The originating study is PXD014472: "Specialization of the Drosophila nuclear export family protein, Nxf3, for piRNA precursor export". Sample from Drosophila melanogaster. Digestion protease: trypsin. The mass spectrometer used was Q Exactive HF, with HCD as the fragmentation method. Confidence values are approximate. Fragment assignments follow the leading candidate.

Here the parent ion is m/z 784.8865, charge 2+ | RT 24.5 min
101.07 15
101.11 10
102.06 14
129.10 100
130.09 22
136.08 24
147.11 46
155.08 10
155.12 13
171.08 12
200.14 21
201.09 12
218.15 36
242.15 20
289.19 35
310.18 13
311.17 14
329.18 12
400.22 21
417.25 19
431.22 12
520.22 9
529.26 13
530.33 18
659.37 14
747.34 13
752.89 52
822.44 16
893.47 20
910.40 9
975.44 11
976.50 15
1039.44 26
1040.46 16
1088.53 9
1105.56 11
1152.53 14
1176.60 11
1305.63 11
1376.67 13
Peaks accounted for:
- 147.11: y1 +K
- 218.15: y2 +A
- 289.19: y3 +A
- 417.25: y4 +Q
- 530.33: y5 +L
- 659.37: y6 +E
- 822.44: y7 +Y
- 893.47: y8 +A
- 200.14: b2 +KA
- 329.18: b3 +E
- 400.22: b4 +A
- 529.26: b5 +E
- 747.34: b7 +M[Oxidation]A
- 910.40: b8 +Y
- 1039.44: b9 +E
- 520.22: b9^2
- 1152.53: b10 +L
- 129.10: y1-H2O
- 130.09: y1-NH3
- 1105.56: y10-CH4SO
- 1176.60: y11-CH4SO
- 1305.63: y12-CH4SO
- 1376.67: y13-CH4SO
- 311.17: b3-H2O
- 975.44: b9-CH4SO
- 1088.53: b10-CH4SO
- 101.11: a1
- 752.89: parent-CH4SO^2
- 201.09: AE internal
- 242.15: LQ internal
- 101.07: immonium Q
- 102.06: immonium E
- 136.08: immonium Y
Proposed sequence: KAEAEM[Oxidation]AYELQAAK [0.99]
PTMs: oxidation on M6 | Calculated mass: 1567.7552 Da | Matched intensity: 88% | Bond coverage: 12 of 13 | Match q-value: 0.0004 | Protein's organism: Drosophila melanogaster | Order not shown by the fragments: K1-A2